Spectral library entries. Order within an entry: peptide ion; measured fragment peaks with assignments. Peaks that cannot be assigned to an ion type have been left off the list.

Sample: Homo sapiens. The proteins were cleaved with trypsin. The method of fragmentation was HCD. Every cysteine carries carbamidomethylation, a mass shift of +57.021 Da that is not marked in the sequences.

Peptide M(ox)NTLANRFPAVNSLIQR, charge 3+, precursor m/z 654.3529
141.103: I = 156 = internal PA-CO
157.134: I = 216 = internal LA-CO
169.097: I = 378 = internal PA
173.129: I = 278 = internal SL-CO
175.119: I = 787 = y1
185.128: I = 185 = internal LA
186.124: I = 503 = internal VN-CO
187.145: I = 202 = internal TL-CO
197.128: I = 242 = internal TL-H2O
198.088: I = 308 = b2-CH4SO
201.123: I = 418 = internal SL
214.119: I = 312 = internal VN
215.139: I = 197 = internal TL
245.058: I = 417 = b2-NH3
262.086: I = 1000 = b2
286.150: I = 179 = y2-NH3
345.122: I = 256 = b3-H2O
363.131: I = 349 = b3
416.260: I = 265 = y3
529.347: I = 193 = y4
616.380: I = 417 = y5
707.895: I = 156 = y12^2+
708.391: I = 189 = y12^2+ 13C
713.389: I = 154 = y6-NH3
730.421: I = 966 = y6
743.420: I = 439 = y13^2+
799.959: I = 662 = y14^2+
829.496: I = 463 = y7
841.472: I = 187 = y15-H2O^2+
850.483: I = 406 = y15^2+
900.526: I = 279 = y8
997.584: I = 599 = y9
1144.637: I = 195 = y10
Confidence: confident

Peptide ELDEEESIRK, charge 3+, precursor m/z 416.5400
102.055: I = 568 = a1
129.102: I = 443 = y1-H2O
130.086: I = 225 = y1-NH3
147.112: I = 316 = y1
215.138: I = 371 = a2
225.122: I = 355 = b2-H2O
252.167: I = 182 = y4^2+
303.212: I = 218 = y2
307.683: I = 133 = y5-H2O^2+
372.204: I = 470 = y6-H2O^2+
381.209: I = 315 = y6^2+
436.725: I = 907 = y7-H2O^2+
445.732: I = 210 = y7^2+
494.238: I = 154 = y8-H2O^2+
503.243: I = 1000 = y8^2+
503.327: I = 687 = y4
632.369: I = 877 = y5
743.400: I = 223 = y6-H2O
761.411: I = 817 = y6
Confidence: confident

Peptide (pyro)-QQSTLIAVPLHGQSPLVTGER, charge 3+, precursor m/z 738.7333
101.071: I = 78 = Q immonium
110.072: I = 185 = H immonium
175.119: I = 106 = y1
185.165: I = 60 = internal LV-CO
211.144: I = 49 = internal PL
213.160: I = 59 = internal LV
240.098: I = 246 = b2
298.212: I = 50 = internal LIA
309.120: I = 52 = b3-H2O
327.129: I = 52 = b3
348.203: I = 67 = internal PLH
410.167: I = 645 = b4-H2O
428.177: I = 192 = b4
462.231: I = 69 = y4
523.251: I = 419 = b5-H2O
541.261: I = 240 = b5
590.807: I = 349 = y11^2+
654.343: I = 165 = b6
686.871: I = 49 = y13-H2O^2+
695.876: I = 1000 = y13^2+
725.381: I = 92 = b7
745.410: I = 302 = y14^2+
771.444: I = 104 = y7
780.929: I = 477 = y15^2+
837.472: I = 461 = y16^2+
858.469: I = 105 = y8
894.009: I = 76 = y17^2+
986.522: I = 52 = y9
1043.550: I = 306 = y10
1180.606: I = 94 = y11
Confidence: confident